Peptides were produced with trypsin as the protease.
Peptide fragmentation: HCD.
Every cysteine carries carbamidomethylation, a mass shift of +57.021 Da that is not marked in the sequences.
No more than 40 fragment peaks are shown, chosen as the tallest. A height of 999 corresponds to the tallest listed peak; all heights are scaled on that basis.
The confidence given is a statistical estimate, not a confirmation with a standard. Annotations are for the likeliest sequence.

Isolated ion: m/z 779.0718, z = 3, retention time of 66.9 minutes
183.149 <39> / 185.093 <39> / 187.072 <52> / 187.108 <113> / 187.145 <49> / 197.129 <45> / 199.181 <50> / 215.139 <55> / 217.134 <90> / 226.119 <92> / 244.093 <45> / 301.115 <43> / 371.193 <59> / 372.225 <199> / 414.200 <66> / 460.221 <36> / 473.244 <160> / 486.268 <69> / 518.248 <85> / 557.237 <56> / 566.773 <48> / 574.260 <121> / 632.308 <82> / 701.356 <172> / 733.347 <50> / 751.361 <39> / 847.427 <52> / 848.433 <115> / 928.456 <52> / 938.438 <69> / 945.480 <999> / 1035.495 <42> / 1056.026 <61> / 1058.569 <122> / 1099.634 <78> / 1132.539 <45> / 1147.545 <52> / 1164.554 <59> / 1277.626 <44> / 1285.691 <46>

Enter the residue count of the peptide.
Peptide length = 21 residues.

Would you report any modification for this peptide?
Modifications to report: none.

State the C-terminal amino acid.
K, lysine.

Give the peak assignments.
- internal GE, 187.072
- b2+, 187.108
- internal TL-CO, 187.145
- internal TL-H2O, 197.129
- internal TL, 215.139
- internal PQ, 226.119
- internal EN, 244.093
- internal GEN, 301.115
- b4-H2O+, 371.193
- y3+, 372.225
- internal LGEN, 414.200
- internal PFSQ, 460.221
- y8++, 473.244
- y4+, 486.268
- internal PFSQN, 574.260
- b6-H2O+, 632.308
- y6+, 701.356
- b7-H2O+, 733.347
- b7+, 751.361
- b8-NH3+, 847.427
- y7+, 848.433
- y8-NH3+, 928.456
- y8+, 945.480
- y9+, 1058.569
- b11+, 1164.554
- y11+, 1285.691

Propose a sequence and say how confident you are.
SVTTFNTLGENILPFSQNPQK, 99%

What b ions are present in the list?
b2, b7 and b11.